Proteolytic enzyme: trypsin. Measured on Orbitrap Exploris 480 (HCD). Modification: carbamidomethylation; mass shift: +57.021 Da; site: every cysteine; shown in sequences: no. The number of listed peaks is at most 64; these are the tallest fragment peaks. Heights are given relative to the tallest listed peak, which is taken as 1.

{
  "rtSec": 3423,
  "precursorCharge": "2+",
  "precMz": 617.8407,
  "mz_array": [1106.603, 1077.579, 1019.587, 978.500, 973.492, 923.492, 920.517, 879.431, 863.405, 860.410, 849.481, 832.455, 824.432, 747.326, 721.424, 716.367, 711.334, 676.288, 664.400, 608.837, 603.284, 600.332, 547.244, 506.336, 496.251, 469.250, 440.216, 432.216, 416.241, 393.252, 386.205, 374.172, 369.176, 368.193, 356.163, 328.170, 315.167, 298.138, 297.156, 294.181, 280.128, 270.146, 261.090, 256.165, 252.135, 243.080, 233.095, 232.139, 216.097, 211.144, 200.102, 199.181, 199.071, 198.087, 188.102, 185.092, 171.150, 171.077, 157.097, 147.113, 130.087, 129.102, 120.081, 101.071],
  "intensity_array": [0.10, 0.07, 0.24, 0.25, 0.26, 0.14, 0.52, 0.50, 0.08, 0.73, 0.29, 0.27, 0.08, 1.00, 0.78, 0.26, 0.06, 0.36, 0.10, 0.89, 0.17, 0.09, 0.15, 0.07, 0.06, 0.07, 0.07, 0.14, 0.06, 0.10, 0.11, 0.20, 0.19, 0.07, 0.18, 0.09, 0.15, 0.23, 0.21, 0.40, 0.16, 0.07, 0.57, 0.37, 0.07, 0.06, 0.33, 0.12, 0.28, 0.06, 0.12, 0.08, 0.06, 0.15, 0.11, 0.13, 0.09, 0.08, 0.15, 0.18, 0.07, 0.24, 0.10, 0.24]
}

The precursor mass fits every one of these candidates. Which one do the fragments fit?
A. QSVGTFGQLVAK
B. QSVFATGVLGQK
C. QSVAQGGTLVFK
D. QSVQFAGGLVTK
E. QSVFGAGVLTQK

Which one? C, QSVAQGGTLVFK. Matched b and y ions by option: 6 for A, 6 for B, 12 for C, 6 for D and 6 for E.

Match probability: 0.99
Assigned peaks: 147.113: y1+; 294.181: y2+; 393.252: y3+; 506.336: y4+; 664.400: y6+; 721.424: y7+; 849.481: y8+; 920.517: y9+; 1019.587: y10+; 216.097: b2+; 315.167: b3+; 386.205: b4+; 129.102: y1-H2O+; 130.087: y1-NH3+; 832.455: y8-NH3+; 416.241: y8-H2O++; 198.087: b2-H2O+; 199.071: b2-NH3+; 297.156: b3-H2O+; 298.138: b3-NH3+; 368.193: b4-H2O+; 369.176: b4-NH3+; 496.251: b5-H2O+; 711.334: b8-H2O+; 824.432: b9-H2O+; 923.492: b10-H2O+; 101.071: a1+; 188.102: a2+; 608.837: precursor-H2O++; 200.102: AQ internal; 120.081: imm(F)
Another precursor seems to contribute: EMILAEDAEGR [z=2] - 232.139: y2+; 261.090: b2+; 374.172: b3+; 432.216: y4+; 547.244: y5+; 676.288: y6+; 747.326: y7+; 860.410: y8+; 973.492: y9+